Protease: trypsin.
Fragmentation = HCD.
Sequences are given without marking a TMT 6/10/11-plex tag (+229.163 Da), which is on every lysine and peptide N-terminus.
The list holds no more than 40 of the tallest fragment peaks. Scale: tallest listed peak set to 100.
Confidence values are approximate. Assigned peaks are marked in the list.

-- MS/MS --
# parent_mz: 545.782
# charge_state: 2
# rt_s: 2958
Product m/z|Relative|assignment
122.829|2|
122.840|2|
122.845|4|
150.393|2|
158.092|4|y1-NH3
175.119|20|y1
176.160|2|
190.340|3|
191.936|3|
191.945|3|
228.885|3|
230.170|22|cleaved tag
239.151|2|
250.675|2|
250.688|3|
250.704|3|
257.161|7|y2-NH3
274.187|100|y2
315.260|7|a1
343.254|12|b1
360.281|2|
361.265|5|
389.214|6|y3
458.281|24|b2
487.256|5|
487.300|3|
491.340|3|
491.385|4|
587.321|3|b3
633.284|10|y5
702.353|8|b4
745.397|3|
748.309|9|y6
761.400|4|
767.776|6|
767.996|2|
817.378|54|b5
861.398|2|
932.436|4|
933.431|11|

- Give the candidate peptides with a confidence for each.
  1. IN[Deamidated]EDDVR: confident

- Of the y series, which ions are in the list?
  y1, y2, y3, y5 and y6.

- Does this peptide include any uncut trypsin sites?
  Missed sites: 0.